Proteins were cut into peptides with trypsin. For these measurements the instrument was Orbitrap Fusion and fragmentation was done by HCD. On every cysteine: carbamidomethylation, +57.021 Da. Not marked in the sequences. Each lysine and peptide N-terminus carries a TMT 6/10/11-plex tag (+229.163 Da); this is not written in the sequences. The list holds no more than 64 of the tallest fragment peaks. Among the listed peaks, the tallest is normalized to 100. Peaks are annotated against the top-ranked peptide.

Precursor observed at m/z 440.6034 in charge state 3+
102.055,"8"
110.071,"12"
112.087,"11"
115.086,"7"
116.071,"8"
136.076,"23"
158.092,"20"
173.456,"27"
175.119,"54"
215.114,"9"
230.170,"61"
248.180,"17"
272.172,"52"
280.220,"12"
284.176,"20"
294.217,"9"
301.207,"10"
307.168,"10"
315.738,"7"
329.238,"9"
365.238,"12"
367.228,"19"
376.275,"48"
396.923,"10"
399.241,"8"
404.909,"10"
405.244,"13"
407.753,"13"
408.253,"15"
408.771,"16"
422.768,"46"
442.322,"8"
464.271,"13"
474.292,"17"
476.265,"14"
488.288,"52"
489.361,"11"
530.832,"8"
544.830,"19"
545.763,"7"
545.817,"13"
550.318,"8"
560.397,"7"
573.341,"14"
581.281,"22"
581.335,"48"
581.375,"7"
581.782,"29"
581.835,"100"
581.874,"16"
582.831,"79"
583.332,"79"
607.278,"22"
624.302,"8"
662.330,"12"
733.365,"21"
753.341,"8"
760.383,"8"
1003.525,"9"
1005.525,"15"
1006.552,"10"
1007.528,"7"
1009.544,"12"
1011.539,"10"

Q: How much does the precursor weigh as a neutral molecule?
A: (m/z − 1.00728) × 3 = 1318.788 Da.

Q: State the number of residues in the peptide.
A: Length: 8 residues.

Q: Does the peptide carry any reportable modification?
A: Negative.

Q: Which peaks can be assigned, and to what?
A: 175.119 y(1) +R; 476.265 y(4) +MLG; 662.330 y(6) +GE; 733.365 y(7) +A; 294.217 b(1)++ +K; 422.768 b(4)++ +AGE; 488.288 b(5)++ +M; 544.830 b(6)++ +L; 573.341 b(7)++ +G; 158.092 y(1)-NH3; 215.114 y(2)-NH3; 102.055 imm E; 112.087 imm R-NH3; 230.170 intact tag

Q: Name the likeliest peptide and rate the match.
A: KAGEMLGR
Estimated confidence: secure, 99%

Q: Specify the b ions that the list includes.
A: b1, b4, b5, b6 and b7.

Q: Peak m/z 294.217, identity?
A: m/z 294.217 is due to b(1)++, that is, the first residue (K), charge 2+.

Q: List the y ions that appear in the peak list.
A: y1, y4, y6 and y7.